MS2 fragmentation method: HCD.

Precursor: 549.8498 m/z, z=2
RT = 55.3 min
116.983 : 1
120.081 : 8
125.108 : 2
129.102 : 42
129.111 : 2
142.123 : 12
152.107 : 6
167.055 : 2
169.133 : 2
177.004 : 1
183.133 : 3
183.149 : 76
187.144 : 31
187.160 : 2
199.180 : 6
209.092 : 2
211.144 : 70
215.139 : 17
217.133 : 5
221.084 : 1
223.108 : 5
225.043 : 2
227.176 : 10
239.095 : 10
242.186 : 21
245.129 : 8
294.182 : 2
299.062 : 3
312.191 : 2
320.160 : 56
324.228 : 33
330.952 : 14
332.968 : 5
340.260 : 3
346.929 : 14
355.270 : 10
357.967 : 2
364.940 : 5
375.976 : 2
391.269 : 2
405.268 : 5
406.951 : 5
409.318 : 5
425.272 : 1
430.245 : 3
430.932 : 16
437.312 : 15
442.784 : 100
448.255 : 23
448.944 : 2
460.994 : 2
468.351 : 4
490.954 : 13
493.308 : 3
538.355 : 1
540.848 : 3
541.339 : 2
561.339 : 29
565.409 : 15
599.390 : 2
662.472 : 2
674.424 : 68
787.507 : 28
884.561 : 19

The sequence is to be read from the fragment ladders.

For the precursor at m/z 549.8498 in charge state 2+, the neutral mass is 1097.685 Da.

We read the y series from the C-terminus, starting from water plus a proton (19.018):
y2 223.108: +204.090 = a mass that would fit F + G
y3 320.160: +97.052 = P
y4 448.255: +128.095 = K
y5 561.339: +113.084 = L/I
y6 674.424: +113.085 = L/I
y7 787.507: +113.083 = L/I
y8 884.561: +97.054 = P
Delta mass, final y ion to intact peptide (MH+): 214.13 = a mass that would fit L/I + T

Beginning at a proton (1.007), read the b ions from the N-terminus:
b2 215.139: +214.132 = a mass that would fit L/I + T
b3 312.191: +97.052 = P
b4 425.272: +113.081 = L/I
b5 538.355: +113.083 = L/I

The steps fix (214.132 Da)PLLLKP(204.090 Da), where a mass stands for residues that they leave open. Leu and Ile weigh the same, so both are written L.

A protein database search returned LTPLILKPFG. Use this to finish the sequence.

LT weighs 214.132, for the gap of 214.132.
FG weighs 204.090, for the gap of 204.090.
Calculated mass 1097.685 Da; observed 1097.685 Da.

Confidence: secure
Fragment matches: 120.081 [immonium F], 183.149 [internal-PL-CO], 187.144 [a2], 199.180 [internal-LI-CO], 211.144 [internal-PL], 215.139 [b2], 217.133 [internal-PF-CO], 223.108 [y2], 227.176 [internal-LI], 242.186 [internal-LK], 245.129 [internal-PF], 294.182 [b3-H2O], 312.191 [b3], 320.160 [y3], 324.228 [internal-PLI], 340.260 [internal-LIL], 355.270 [internal-ILK], 425.272 [b4], 430.245 [y4-H2O], 437.312 [internal-PLIL], 442.784 [y8²⁺], 448.255 [y4], 468.351 [internal-LILK], 493.308 [y9²⁺], 538.355 [b5], 540.848 [precursor-H2O²⁺], 541.339 [precursor-NH3²⁺], 561.339 [y5], 565.409 [internal-PLILK], 674.424 [y6], 787.507 [y7], 884.561 [y8]